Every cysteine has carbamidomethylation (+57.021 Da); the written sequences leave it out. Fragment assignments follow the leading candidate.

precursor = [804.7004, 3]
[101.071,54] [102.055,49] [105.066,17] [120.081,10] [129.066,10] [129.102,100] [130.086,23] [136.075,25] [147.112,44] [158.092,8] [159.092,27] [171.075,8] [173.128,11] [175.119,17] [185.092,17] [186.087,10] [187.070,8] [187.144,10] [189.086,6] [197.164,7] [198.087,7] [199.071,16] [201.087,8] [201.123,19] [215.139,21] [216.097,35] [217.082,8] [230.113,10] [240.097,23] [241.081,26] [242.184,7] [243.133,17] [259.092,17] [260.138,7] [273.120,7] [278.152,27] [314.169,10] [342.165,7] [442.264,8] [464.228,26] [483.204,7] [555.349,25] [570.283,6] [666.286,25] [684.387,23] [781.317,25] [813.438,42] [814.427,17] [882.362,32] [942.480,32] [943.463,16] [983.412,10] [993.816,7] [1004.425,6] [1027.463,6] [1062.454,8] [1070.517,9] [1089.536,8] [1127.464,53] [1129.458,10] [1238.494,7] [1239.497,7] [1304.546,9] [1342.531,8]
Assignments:
| m/z | ion |
|---|---|
| 147.112 | y1 +K |
| 278.152 | y2 +M |
| 464.228 | y3 +W |
| 666.286 | y5 +SD |
| 781.317 | y6 +N[Deamidated] |
| 882.362 | y7 +T |
| 983.412 | y8 +T |
| 1127.464 | y10 +GS |
| 242.184 | b2 +KI |
| 442.264 | b4 +AE |
| 555.349 | b5 +L |
| 684.387 | b6 +E |
| 813.438 | b7 +E |
| 942.480 | b8 +E |
| 1070.517 | b9 +Q |
| 129.102 | y1-H2O |
| 130.086 | y1-NH3 |
| 483.204 | y8-H2O^2 |
| 1238.494 | y11-NH3 |
| 570.283 | b10-H2O^2 |
| 273.120 | internal-SQG |
| 314.169 | internal-IAE |
| 101.071 | immonium Q |
| 102.055 | immonium E |
| 159.092 | immonium W |
| 1239.497 | y11-NH3 iso1 |
Candidate: KIAELEEEQSQGSTTN[Deamidated]SDWMK
Estimated confidence: 99%
Mods: deamidation on N16 | Chemical formula: C100H158N26O41S | Theoretical neutral mass: 2411.0799 Da | Matched intensity: 59% | Bond coverage: 15 of 20 | Source protein: Microtubule-associated protein 1B (MAP1B, P46821) | Order not fixed by the main ion series: K1-I2, A3-E4, S10-Q11, G12-S13, S17-D18

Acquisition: Material from Homo sapiens was analysed. Experimental condition: run type: fraction series; material: post-mortem brain tissue; clinical group: dementia; fraction: ERLIC fraction 13. Protease for the digest: trypsin. The experiment used HCD for fragmentation.